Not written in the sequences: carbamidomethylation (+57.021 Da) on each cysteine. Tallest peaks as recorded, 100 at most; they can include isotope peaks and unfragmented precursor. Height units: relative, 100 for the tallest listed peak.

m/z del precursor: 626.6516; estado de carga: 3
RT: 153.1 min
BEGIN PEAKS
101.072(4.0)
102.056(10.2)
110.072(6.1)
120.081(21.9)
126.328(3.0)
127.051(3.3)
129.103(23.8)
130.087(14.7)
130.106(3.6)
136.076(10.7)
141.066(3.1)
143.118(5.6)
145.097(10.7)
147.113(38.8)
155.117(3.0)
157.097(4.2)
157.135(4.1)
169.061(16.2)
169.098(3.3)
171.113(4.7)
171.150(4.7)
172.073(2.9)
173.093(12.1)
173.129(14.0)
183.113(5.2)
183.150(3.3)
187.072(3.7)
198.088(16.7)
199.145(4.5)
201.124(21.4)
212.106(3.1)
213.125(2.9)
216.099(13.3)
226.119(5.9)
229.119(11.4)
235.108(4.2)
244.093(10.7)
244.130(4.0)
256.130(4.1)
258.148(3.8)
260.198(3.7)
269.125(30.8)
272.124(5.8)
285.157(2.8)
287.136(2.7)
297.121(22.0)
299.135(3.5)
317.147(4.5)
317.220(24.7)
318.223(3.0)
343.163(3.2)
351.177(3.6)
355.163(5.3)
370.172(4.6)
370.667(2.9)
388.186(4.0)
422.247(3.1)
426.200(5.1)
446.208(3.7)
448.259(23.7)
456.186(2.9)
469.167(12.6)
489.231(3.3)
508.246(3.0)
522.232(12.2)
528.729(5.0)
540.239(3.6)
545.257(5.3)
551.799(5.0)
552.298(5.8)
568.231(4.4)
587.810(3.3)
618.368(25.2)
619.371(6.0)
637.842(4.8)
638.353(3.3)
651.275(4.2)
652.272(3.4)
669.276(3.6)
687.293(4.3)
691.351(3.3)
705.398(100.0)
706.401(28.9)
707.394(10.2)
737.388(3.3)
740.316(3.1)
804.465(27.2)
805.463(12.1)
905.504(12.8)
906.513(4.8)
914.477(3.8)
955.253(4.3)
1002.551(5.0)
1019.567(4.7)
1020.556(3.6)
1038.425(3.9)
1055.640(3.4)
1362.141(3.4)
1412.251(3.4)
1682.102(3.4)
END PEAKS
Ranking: {"EGGAN[Deamidated]GVTATNTVSGLMGLK": "99%"}
Calculated mass: 1876.9200 Da
Matched intensity: 72%
From protein: Dihydropyrimidine dehydrogenase [NADP(+)] (DPYD, Q12882)
Protein's organism: Homo sapiens
Precursor neutral mass: 1876.933 Da
Annotated peaks: y7 = 705.398 | y1 = 147.113 | int(ATN-H2O) = 269.125 | y7 isotope = 706.401 | y8 = 804.465 | y6 = 618.368 | y3 = 317.220 | y1-H2O = 129.103 | y4 = 448.259 | b4-H2O = 297.121 | int(VT) = 201.124 | b2-H2O = 169.061 | y1-NH3 = 130.087 | int(VT-CO) = 173.129 | a3 = 216.099 | y9 = 905.504 | b6-H2O = 469.167 | y8 isotope = 805.463 | int(TA) = 173.093 | int(TA-CO) = 145.097 | b3 = 244.093 | a1 = 102.056 | y6 isotope = 619.371 | int(VSG-H2O) = 226.119 | int(N[Deamidated]GV) = 272.124 | y11-NH3++ = 552.298 | int(GL-CO) = 143.118 | int(VT-H2O) = 183.113 | y11-H2O++ = 551.799 | y9 isotope = 906.513 | y13-H2O++ = 637.842 | int(GL) = 171.113 | y10 = 1019.567 | int(TNT) = 317.147 | b7-H2O = 568.231 | b8 = 687.293 | int(GV) = 157.097 | int(VSG) = 244.130 | int(TATN) = 388.186 | int(GVT) = 258.148 | y2 = 260.198 | b2 = 187.072 | y1-H2O isotope = 130.106 | b8-H2O = 669.276 | int(TNT-H2O) = 299.135 | y12-NH3++ = 587.810 | int(AN[Deamidated]GV) = 343.163 | b9-H2O = 740.316 | y3 isotope = 318.223 | int(ATN) = 287.136

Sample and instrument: The sample under study is from Homo sapiens. The sample: method: Q Exactive, LC-MS/MS. Proteins were cut into peptides with trypsin. Fragmentation was carried out by HCD.